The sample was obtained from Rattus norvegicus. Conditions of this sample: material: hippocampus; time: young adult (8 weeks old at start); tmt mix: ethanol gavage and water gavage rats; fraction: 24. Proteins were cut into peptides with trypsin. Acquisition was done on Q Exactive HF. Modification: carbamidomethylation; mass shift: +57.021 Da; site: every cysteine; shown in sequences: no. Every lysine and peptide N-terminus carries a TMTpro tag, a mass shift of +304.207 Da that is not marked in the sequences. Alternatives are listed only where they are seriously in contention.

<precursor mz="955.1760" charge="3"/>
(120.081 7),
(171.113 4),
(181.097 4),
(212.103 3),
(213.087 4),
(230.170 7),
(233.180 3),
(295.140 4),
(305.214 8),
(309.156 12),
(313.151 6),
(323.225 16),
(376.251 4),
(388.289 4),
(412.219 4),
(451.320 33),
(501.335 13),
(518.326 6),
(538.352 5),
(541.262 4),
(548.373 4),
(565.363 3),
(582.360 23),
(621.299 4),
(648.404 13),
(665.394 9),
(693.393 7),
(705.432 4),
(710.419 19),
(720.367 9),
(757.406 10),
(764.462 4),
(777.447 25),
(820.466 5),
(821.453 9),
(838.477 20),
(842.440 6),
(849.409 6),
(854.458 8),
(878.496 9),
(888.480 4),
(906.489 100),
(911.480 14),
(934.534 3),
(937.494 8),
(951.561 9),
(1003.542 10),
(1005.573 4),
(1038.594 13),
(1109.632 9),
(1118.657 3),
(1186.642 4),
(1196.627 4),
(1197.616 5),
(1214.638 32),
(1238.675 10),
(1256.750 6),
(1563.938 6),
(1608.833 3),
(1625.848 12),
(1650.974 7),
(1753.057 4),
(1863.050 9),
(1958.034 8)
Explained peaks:
m/z 451.320: y1
m/z 582.360: y2
m/z 710.419: y3
m/z 838.477: y4
m/z 951.561: y5
m/z 1038.594: y6
m/z 1109.632: y7
m/z 1238.675: y8
m/z 1958.034: y15
m/z 501.335: b2
m/z 648.404: b3
m/z 777.447: b4
m/z 906.489: b5
m/z 1003.542: b6
m/z 1214.638: b8
m/z 1625.848: b12
m/z 693.393: y3-NH3
m/z 820.466: y4-H2O
m/z 821.453: y4-NH3
m/z 934.534: y5-NH3
m/z 888.480: b5-H2O
m/z 1196.627: b8-H2O
m/z 1197.616: b8-NH3
m/z 1608.833: b12-NH3
m/z 878.496: a5
m/z 1186.642: a8
m/z 212.103: PN internal
m/z 295.140: NPT-H2O internal
m/z 309.156: PPN internal
m/z 313.151: NPT internal
m/z 412.219: PTNV internal
m/z 541.262: PTNVE internal
m/z 621.299: PPNPTN internal
m/z 120.081: imm. F
m/z 305.214: cleaved tag
Match: PVFEEPPNPTNVEASLQQMK
Conf.: 99%
Error: -0.7 ppm
Order not shown by the fragments: P1-V2, P7-N8, P9-V12